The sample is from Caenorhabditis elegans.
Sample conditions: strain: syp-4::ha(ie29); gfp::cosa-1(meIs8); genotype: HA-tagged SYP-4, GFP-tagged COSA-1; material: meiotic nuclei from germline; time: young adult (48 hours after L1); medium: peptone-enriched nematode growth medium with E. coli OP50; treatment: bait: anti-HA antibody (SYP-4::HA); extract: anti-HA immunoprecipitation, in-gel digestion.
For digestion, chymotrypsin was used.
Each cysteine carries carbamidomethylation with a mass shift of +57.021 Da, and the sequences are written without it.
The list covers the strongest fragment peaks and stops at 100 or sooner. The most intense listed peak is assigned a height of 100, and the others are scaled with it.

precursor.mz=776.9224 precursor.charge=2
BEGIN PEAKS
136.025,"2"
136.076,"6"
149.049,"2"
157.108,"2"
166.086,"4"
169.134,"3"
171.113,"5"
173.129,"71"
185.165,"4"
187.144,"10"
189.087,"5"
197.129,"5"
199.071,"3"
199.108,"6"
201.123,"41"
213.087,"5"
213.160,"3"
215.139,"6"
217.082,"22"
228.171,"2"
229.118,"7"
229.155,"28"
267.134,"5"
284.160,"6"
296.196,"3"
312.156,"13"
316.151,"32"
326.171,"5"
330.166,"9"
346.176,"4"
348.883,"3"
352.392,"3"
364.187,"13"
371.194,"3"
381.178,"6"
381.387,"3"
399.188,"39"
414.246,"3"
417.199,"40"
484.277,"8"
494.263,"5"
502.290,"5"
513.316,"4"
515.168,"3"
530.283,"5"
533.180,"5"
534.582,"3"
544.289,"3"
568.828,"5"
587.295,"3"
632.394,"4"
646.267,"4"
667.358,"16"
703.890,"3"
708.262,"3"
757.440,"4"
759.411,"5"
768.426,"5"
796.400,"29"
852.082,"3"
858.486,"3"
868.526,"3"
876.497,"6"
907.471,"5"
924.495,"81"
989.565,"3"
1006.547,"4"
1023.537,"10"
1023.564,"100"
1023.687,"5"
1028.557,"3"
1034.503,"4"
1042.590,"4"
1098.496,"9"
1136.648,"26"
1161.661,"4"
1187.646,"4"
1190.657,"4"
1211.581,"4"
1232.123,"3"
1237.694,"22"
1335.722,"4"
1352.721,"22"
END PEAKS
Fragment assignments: 166.086 is y1 +F, 267.134 is y2 +T, 364.187 is y3 +P, 667.358 is y5 +RF, 796.400 is y6 +E, 924.495 is y7 +K, 1023.564 is y8 +V, 1136.648 is y9 +I, 568.828 is y9++, 1237.694 is y10 +T, 1352.721 is y11 +D, 201.123 is b2 +SL, 316.151 is b3 +D, 417.199 is b4 +T, 530.283 is b5 +I, 757.440 is b7 +VK, 1042.590 is b9 +ER, 346.176 is y3-H2O, 907.471 is y7-NH3, 399.188 is b4-H2O, 173.129 is a2, 502.290 is a5, 171.113 is internal PT-CO, 185.165 is internal IV-CO, 187.144 is internal TI-CO, 189.087 is internal DT-CO, 197.129 is internal TI-H2O, 199.071 is internal DT-H2O, 199.108 is internal PT, 213.160 is internal IV, 215.139 is internal TI, 217.082 is internal DT, 228.171 is internal VK, 229.118 is internal LD, 312.156 is internal LDT-H2O, 330.166 is internal LDT, 414.246 is internal KER, 513.316 is internal VKER
Match: SLDTIVKERFPTF (99%)
Chemical formula: C72H113N17O21
From protein: Pescadillo homolog (lpd-7, Q95Y89)
Position in protein: 115-127
Protein's organism: Caenorhabditis elegans
Order not shown by the fragments: S1-L2